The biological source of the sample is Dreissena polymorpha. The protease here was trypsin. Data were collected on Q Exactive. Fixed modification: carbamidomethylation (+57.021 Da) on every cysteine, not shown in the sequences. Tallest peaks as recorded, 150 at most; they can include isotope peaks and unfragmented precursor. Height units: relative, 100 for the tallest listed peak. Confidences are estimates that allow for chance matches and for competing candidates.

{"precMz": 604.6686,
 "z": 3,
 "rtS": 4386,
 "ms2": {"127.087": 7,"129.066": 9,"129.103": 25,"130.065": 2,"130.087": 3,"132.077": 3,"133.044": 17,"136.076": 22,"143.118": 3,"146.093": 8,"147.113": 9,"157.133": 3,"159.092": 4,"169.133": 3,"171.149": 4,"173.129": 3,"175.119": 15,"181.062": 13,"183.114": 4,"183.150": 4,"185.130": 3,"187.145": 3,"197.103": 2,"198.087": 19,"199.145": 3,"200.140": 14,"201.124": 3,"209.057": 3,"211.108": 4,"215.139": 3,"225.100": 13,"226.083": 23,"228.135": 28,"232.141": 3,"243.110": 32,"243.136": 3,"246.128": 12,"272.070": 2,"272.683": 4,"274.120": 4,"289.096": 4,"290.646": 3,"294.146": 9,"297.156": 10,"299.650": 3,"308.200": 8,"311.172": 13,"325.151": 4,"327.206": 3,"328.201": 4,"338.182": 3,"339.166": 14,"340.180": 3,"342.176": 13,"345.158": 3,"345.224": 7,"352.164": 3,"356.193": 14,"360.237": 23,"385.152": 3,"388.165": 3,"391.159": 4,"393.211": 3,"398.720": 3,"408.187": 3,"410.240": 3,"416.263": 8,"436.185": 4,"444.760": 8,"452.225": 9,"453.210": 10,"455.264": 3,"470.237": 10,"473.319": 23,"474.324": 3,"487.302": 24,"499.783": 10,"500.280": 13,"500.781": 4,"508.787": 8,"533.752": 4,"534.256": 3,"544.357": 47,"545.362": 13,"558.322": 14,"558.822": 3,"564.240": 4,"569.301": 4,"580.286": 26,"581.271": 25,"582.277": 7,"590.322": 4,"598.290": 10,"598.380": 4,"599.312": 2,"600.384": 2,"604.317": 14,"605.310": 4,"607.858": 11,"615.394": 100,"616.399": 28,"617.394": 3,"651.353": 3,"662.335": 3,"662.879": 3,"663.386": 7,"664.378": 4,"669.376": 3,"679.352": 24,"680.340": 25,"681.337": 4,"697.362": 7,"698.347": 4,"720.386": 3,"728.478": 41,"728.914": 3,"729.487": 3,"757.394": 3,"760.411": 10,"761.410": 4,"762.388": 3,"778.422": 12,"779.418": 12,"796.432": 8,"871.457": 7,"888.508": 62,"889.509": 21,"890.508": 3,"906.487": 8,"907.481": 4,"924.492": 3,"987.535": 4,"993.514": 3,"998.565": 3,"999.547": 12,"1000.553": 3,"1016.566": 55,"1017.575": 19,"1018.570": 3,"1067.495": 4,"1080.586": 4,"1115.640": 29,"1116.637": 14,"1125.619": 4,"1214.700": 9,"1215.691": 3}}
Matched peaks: {"129.103": "y(1)-18", "130.087": "y(1)-17", "133.044": "C(cam) immonium", "147.113": "y(1)", "157.133": "int IA-28", "171.149": "int VV-28", "185.130": "int IA", "199.145": "int VV", "200.140": "int NL-28", "225.100": "b(2)-18", "226.083": "b(2)-17", "228.135": "int NL", "243.110": "b(2)", "246.128": "int CI-28", "272.683": "y(5)^2+", "274.120": "int CI", "289.096": "int QC", "308.200": "y(6)^2+", "327.206": "int QVV", "328.201": "a(3)", "338.182": "b(3)-18", "339.166": "b(3)-17", "342.176": "int NLN", "345.158": "int CIA", "356.193": "b(3)", "360.237": "y(3)", "388.165": "int VQC", "444.760": "y(8)^2+", "452.225": "b(4)-18", "453.210": "b(4)-17", "455.264": "int LNQV", "470.237": "b(4)", "473.319": "y(4)", "474.324": "y(4) isotope", "500.280": "y(9)-17^2+", "500.781": "y(9)-17^2+ isotope", "508.787": "y(9)^2+", "544.357": "y(5)", "545.362": "y(5) isotope", "558.322": "y(10)^2+", "558.822": "y(10)^2+ isotope", "580.286": "b(5)-18", "581.271": "b(5)-17", "582.277": "b(5)-17 isotope", "598.290": "b(5)", "607.858": "y(11)^2+", "615.394": "y(6)", "616.399": "y(6) isotope", "679.352": "b(6)-18", "680.340": "b(6)-17", "681.337": "b(6)-17 isotope", "697.362": "b(6)", "720.386": "y(13)-17^2+", "728.478": "y(7)", "728.914": "y(13)^2+", "729.487": "y(7) isotope", "778.422": "b(7)-18", "796.432": "b(7)", "888.508": "y(8)", "889.509": "y(8) isotope", "890.508": "y(8) 2nd isotope", "906.487": "b(8)-18", "924.492": "b(8)", "999.547": "y(9)-17", "1000.553": "y(9)-17 isotope", "1016.566": "y(9)", "1017.575": "y(9) isotope", "1018.570": "y(9) 2nd isotope", "1067.495": "b(9)-17", "1115.640": "y(10)", "1116.637": "y(10) isotope", "1214.700": "y(11)"}
Suggested sequence: QNLNQVVQCIAALGRK
Chance of being right: 99%
Error: +0.2 ppm
Matched intensity: 72%
Bond coverage: 13 of 15
Taxon: Dreissena polymorpha
Observed mass: 1810.984 Da